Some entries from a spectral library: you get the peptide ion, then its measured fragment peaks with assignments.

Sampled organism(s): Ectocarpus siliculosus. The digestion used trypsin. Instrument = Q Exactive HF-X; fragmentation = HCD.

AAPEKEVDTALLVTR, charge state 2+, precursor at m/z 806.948
120.081	21	?
129.102	48	?
130.087	19	?
136.076	38	?
147.113	35	?
175.119	11	y1
199.108	13	?
227.103	35	?
235.075	17	?
240.134	14	b3
251.103	11	?
276.169	12	y2
279.098	35	?
294.181	37	?
348.119	36	?
355.198	35	int PEK
365.218	22	?
366.130	48	?
484.240	17	int PEKE
495.154	22	?
512.288	13	?
513.164	14	?
551.296	46	?
583.320	32	?
590.307	11	?
622.863	26	y11 2+
636.332	13	?
668.328	12	?
682.394	14	?
735.912	100	y13 2+
737.372	11	?
773.488	20	y7
775.375	42	?
819.453	19	?
888.516	29	y8
890.493	12	?
987.584	29	y9
1101.584	82	?
1116.626	39	y10
1244.722	14	y11
ID confidence: 99%

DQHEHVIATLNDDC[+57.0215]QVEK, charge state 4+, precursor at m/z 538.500
169.061	11	?
175.120	10	?
187.072	31	?
201.124	12	?
215.140	14	?
216.122	10	?
218.150	19	?
228.171	17	?
240.135	20	?
258.144	20	y2-H2O
276.154	10	y2
286.140	24	?
301.058	11	?
353.218	12	?
373.664	14	b6 2+
375.225	11	y3
418.200	14	?
430.206	16	b7 2+
464.250	9	?
465.725	19	b8 2+
476.235	13	?
486.257	10	y4-NH3
507.243	38	b9-H2O 2+
516.248	20	b9 2+
520.281	8	?
575.305	25	?
576.306	30	?
647.249	16	b5
663.313	17	y5
676.351	68	?
677.354	100	?
746.308	18	?
778.339	11	y6
789.437	20	?
790.439	59	?
835.393	13	?
859.406	12	b7
893.363	11	y7
930.442	9	b8
1013.483	9	b9-H2O
ID confidence: 99%

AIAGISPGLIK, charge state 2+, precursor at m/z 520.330
72.081	7	?
81.071	16	?
84.081	17	imm K-NH3
86.097	59	imm L/I
120.081	7	?
123.117	60	?
129.102	8	y1-H2O
136.076	6	?
143.094	27	?
145.050	7	?
147.113	6	y1
157.134	100	a2
166.159	8	?
184.133	18	?
185.129	44	b2
185.165	16	?
202.108	78	?
216.123	23	?
227.139	5	?
245.150	10	?
250.154	8	?
284.186	19	?
284.518	6	?
284.683	33	?
313.186	6	b4
324.217	5	?
325.722	10	?
367.259	6	?
384.736	7	?
391.744	5	?
425.775	5	?
426.274	8	b5
485.286	18	?
526.325	6	?
527.355	19	y5
528.346	5	?
567.364	6	?
614.387	15	y6
784.493	11	y8
855.530	24	y9
ID confidence: 99%

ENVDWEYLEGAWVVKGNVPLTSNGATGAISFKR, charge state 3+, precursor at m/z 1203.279
297.156	10	?
325.150	11	b3-H2O
431.155	12	int DWE
440.177	15	b4-H2O
444.281	31	?
458.187	13	b4
515.320	14	?
616.269	9	a5
626.255	12	b5-H2O
644.266	15	b5
755.293	11	b6-H2O
760.416	48	y15 2+
773.305	18	b6
778.458	11	y7
879.506	15	y8
911.513	9	?
936.365	11	b7
959.533	18	y19 2+
1007.562	15	y10
1009.067	11	y20 2+
1009.567	15	y20 2+ isotope
1121.608	14	y11
1151.652	17	y22 2+
1152.135	19	?
1187.656	9	?
1208.642	22	y12
1215.672	27	y24 2+
1280.190	24	y25 2+
1309.687	22	y13
1336.734	24	y26 2+
1418.267	29	y27 2+
1482.783	19	y28 2+
1502.809	9	y15-NH3
1519.824	100	y15
1575.815	13	y29 2+
1633.332	10	y30 2+
1633.833	29	y30 2+ isotope
1789.963	19	y18
2088.996	9	b18
2089.991	14	b18 isotope
ID confidence: 99%

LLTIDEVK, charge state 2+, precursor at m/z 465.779
70.066	15	?
72.082	14	imm V
81.070	12	?
84.045	6	imm E-H2O
84.081	18	imm K-NH3
86.097	100	imm L/I
102.092	10	?
110.072	8	?
120.081	36	?
123.117	58	?
129.102	22	y1-H2O
130.087	8	y1-NH3
136.076	17	?
143.094	22	?
145.050	7	?
147.113	16	y1
162.076	6	?
175.119	10	?
184.133	19	?
186.124	7	?
187.144	8	?
193.138	7	?
199.181	42	a2
202.107	64	?
215.140	6	?
216.123	10	?
227.140	6	?
227.175	11	b2
245.150	13	?
246.180	8	y2
284.186	17	?
284.517	7	?
284.683	31	?
325.722	6	?
334.728	5	?
384.735	13	?
459.208	6	int TIDE
485.286	14	?
490.250	6	y4
704.382	18	y6
ID confidence: 98%